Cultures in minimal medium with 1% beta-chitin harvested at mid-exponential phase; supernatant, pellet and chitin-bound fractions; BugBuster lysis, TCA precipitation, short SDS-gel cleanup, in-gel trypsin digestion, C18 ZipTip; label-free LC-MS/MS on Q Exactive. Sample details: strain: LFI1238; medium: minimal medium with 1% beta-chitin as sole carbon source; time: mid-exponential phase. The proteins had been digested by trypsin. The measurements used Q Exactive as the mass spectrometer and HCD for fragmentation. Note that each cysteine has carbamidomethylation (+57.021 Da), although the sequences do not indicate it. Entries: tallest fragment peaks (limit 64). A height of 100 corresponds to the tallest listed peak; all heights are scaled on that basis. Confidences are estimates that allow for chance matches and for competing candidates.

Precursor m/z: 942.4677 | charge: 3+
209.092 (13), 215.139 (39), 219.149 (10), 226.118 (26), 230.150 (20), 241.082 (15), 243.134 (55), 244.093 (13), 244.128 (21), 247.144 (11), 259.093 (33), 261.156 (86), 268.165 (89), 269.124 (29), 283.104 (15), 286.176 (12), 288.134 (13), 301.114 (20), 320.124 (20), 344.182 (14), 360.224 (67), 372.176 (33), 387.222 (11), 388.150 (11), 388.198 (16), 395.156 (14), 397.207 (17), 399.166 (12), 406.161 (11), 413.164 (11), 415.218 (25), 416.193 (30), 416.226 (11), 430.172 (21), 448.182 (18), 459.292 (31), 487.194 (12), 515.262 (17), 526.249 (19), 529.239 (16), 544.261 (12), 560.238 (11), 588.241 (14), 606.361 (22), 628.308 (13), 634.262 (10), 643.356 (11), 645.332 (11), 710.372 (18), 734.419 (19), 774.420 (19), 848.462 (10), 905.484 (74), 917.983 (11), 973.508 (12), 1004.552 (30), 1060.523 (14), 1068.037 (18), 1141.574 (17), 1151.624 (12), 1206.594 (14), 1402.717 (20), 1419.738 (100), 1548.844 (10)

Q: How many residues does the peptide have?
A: Peptide length = 26 residues.

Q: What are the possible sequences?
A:
1. ATIEEFGDQWTKPGNFVGNGAFVVNK | 0.99

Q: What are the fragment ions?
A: 215.14: internal-TI; 219.15: internal-FV-CO; 230.15: y4(2+); 241.08: internal-EE-H2O; 243.13: internal-IE; 244.09: internal-DQ; 244.13: y2-NH3; 247.14: internal-FV; 259.09: internal-EE; 261.16: y2; 268.17: b3-H2O; 269.12: internal-PGN; 286.18: b3; 288.13: internal-WT; 301.11: internal-GDQ; 320.12: internal-FGD; 344.18: internal-TIE; 360.22: y3; 372.18: internal-IEE; 387.22: a4; 388.15: internal-EEF-H2O; 397.21: b4-H2O; 406.16: internal-EEF; 415.22: b4; 416.19: internal-QWT; 416.23: internal-WTK; 430.17: internal-DQW; 448.18: internal-FGDQ; 459.29: y4; 487.19: internal-GDQW; 515.26: internal-PGNFV; 526.25: b5-H2O; 544.26: b5; 606.36: y5; 710.37: y14(2+); 734.42: y7; 774.42: y15(2+); 848.46: y8; 905.48: y9; 917.98: y17(2+); 973.51: y18-NH3(2+); 1004.55: y10; 1068.04: y20(2+); 1141.57: y21(2+); 1151.62: y11; 1402.72: y14-NH3; 1419.74: y14

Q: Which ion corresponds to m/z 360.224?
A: m/z 360.224 is labelled y3, which refers to the last 3 residues (VNK), charge 1+.

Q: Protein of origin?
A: Oligopeptide transport system permease protein B (oppA, B6EH49), residues 208 to 233.